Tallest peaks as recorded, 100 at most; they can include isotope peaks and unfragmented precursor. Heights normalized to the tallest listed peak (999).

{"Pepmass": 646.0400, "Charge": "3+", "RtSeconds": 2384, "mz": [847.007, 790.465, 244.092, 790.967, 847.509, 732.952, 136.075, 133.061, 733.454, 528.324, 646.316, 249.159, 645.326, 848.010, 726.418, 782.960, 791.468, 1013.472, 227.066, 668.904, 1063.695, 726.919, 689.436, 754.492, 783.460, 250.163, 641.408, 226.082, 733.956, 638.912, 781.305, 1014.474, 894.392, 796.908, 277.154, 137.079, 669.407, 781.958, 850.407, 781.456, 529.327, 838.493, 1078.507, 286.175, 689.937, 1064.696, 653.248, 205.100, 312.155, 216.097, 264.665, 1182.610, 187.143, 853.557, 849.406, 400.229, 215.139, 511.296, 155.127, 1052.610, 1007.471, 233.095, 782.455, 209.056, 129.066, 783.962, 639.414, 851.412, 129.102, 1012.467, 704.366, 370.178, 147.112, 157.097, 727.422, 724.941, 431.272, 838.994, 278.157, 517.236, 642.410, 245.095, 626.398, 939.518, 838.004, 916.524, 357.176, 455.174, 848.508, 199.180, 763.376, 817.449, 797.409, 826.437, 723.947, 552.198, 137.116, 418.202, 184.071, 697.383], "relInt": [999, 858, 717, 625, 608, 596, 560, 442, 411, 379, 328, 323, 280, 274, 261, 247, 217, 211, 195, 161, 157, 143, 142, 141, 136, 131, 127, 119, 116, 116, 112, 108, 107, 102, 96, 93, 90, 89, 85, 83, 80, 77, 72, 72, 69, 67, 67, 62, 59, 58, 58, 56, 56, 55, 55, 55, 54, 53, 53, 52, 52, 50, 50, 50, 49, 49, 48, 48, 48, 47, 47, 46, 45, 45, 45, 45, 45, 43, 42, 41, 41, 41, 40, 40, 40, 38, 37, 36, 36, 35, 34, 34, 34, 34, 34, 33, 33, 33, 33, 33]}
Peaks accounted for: y1 +K 147.112, y3 +QR 431.272, y4 +P 528.324, y4(2+) 264.665, y5 +L 641.408, y6 +I 754.492, y7 +V 853.557, y9 +PL 1063.695, y11(2+) +GR 638.912, y12(2+) +T 689.436, y13(2+) +S 732.952, y14(2+) +D 790.465, y15(2+) +L 847.007, b2 +DQ 244.092, b3 +L 357.176, b11 1182.610, b15(2+) 817.449, y1-H2O 129.102, y4-NH3 511.296, y13-H2O(2+) 723.947, y14-H2O(2+) 781.456, y14-NH3(2+) 781.958, y15-H2O(2+) 838.004, y15-NH3(2+) 838.493, b2-H2O 226.082, b2-NH3 227.066, b4-NH3 455.174, a2 216.097, b2 13C 245.095, y4 13C 529.327, y11(2+) 13C 639.414, y5 13C 642.410, y12(2+) 13C 689.937, y13(2+) 13C 733.454, y13(2+) 13C2 733.956, y14-NH3(2+) 13C 782.455, y14(2+) 13C 790.967, y14(2+) 13C2 791.468, y15-NH3(2+) 13C 838.994, y15(2+) 13C 847.509, y15(2+) 13C2 848.010, y15(2+) 13C3 848.508, y9 13C 1064.696
Candidates, best first:
  DQLDSTGRPLVILPQRK (probable)
Modified residues: none | Chemical formula: C84H146N26O26 | Calculated monoisotopic mass: 1935.0902 Da | Precursor mass error: +4.1 ppm | Intensity explained: 59% | Neutral mass: 1935.098 Da | Order taken from the database: D1-Q2, G7-R8, P9-L10

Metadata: The specimen is from Homo sapiens. Recorded for this sample: strain: HEK293; material: cells; extract: total proteome; method: SILAC labelling; fraction: 04. Enzymatic digestion was performed using trypsin. Fragmentation type: HCD.